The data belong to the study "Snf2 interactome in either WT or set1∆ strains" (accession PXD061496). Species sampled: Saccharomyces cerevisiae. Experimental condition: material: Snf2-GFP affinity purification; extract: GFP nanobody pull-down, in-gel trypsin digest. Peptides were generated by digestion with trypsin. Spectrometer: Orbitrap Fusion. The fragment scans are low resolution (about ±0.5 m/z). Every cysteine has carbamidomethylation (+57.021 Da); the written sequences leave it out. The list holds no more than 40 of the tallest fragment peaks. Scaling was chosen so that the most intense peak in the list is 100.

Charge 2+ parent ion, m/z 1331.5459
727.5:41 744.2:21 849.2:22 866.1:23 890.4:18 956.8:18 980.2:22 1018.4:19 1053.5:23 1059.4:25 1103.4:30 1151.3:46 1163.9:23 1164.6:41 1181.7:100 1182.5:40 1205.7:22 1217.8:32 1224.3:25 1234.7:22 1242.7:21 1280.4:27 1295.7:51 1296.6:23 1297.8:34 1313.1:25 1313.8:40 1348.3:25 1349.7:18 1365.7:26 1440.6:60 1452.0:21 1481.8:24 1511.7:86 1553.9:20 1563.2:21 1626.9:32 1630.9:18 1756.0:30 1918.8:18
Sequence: NTSDYYYEDAGSN[+0.9840]QYYVTQHDK (fairly high, 95%)
Modified residues: deamidation on N13 | Elemental formula: C116H156N28O45 | Calculated monoisotopic mass: 2661.0779 Da | Explained intensity: 54% | Bonds covered: 9 of 21 | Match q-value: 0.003 | From protein: SWI/SNF chromatin-remodeling complex subunit SWI1 (SWI1, P09547) | Residues: 773-794 | Precursor neutral mass: 2661.077 Da
Annotated peaks:
m/z 727.5: y6
m/z 744.2: b6
m/z 890.4: y7 or b7-NH3
m/z 1018.4: b8-H2O
m/z 1053.5: y8
m/z 1151.3: b9
m/z 1164.6: y9-NH3
m/z 1181.7: y9
m/z 1182.5: y9 isotope
m/z 1224.3: y20 2+
m/z 1349.7: b12-NH3
m/z 1365.7: y11-H2O
m/z 1440.6: y12
m/z 1481.8: b13
m/z 1511.7: y13
m/z 1626.9: y14
m/z 1756.0: y15
m/z 1918.8: y16 or b16-NH3